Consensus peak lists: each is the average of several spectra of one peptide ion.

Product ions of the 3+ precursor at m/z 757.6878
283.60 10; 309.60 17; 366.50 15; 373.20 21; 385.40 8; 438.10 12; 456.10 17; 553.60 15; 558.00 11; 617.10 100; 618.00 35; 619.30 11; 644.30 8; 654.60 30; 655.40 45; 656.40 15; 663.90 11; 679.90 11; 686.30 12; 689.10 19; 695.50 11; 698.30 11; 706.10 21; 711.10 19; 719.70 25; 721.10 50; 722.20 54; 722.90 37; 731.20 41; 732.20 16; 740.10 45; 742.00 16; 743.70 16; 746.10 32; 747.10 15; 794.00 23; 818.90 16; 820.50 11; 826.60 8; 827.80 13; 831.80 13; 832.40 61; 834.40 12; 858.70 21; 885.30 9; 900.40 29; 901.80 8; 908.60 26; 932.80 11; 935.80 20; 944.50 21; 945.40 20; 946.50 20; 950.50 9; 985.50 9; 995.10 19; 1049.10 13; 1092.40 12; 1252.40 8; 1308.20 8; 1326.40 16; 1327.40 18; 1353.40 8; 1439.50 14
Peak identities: 373.20: y3 +PTR; 617.10: y5 +PM[+15.9949]; 731.20: y6 +N; 832.40: y7 +T; 654.60: y11^2+; 794.00: y13^2+ +MM[+15.9949]; 908.60: y15^2+ +TQ; 456.10: b5; 1326.40: b12; 663.90: b12^2+; 1439.50: b13 +I; 827.80: b15^2+ +TN; 1049.10: b19^2+; 985.50: y17-H2O^2+; 818.90: b15-H2O^2+; 1092.40: y9 or b10; 618.00: y5 isotope; 732.20: y6 isotope
Hits: {"AVITATQMM[+15.9949]ESM[+15.9949]ITNPM[+15.9949]PTR": "50%", "AVITATQM[+15.9949]MESM[+15.9949]ITNPM[+15.9949]PTR": "35%", "AVITATQM[+15.9949]M[+15.9949]ESMITNPM[+15.9949]PTR": "10%"}
Taxon: Escherichia coli

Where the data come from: Species sampled: Escherichia coli. Fragmentation was done with CID. Fragment tolerance: 0.5 m/z.